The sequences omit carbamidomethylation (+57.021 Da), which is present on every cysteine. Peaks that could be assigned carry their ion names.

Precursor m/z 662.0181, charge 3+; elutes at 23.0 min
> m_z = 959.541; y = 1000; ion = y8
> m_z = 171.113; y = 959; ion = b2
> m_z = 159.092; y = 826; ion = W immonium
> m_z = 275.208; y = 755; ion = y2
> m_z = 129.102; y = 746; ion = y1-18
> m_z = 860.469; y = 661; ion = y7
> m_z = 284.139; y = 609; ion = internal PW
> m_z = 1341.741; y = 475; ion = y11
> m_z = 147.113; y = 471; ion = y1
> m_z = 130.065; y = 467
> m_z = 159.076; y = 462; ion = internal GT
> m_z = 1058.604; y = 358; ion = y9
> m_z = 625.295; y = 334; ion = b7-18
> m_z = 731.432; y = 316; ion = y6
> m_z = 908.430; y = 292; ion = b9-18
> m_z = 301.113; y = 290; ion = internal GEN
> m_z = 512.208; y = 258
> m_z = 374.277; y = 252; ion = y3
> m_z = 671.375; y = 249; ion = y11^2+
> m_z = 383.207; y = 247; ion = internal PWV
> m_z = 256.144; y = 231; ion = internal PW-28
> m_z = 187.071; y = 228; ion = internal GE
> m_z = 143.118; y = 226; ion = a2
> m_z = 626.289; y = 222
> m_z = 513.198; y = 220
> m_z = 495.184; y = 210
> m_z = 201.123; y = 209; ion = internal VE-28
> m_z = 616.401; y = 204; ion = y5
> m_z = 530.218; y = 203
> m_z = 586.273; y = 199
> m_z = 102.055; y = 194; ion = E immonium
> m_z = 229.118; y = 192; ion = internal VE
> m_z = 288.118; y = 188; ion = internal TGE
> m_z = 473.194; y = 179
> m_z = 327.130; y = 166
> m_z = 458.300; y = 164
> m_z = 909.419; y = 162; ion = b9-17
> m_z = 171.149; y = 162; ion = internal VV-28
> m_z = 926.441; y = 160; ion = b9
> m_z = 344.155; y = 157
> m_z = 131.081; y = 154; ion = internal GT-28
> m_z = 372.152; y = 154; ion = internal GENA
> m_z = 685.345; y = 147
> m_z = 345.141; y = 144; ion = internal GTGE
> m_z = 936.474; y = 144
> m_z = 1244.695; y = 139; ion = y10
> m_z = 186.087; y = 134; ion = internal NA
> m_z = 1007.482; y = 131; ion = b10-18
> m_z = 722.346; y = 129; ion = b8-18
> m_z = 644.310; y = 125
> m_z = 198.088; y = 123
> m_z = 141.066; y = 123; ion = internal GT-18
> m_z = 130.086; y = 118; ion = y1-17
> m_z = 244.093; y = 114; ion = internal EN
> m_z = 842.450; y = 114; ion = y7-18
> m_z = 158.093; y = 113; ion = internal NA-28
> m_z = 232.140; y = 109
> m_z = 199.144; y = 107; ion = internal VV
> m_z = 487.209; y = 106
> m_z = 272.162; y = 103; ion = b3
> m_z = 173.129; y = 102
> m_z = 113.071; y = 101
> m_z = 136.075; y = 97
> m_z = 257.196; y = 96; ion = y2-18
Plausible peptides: {"IGTGENAPWVVEDELVKK": "99%"}
Modifications: none
Chemical formula: C89H142N22O29
Calculated monoisotopic mass: 1983.0313 Da
Bond coverage: 12 of 17
Precursor neutral mass: 1983.032 Da

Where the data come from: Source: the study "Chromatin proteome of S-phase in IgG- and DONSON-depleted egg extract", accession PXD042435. The specimen is from Xenopus laevis. Recorded for this sample: material: egg extract replicating chromatin; fraction: band 04. Protease for the digest: trypsin. The peptides were measured on Orbitrap Fusion Lumos.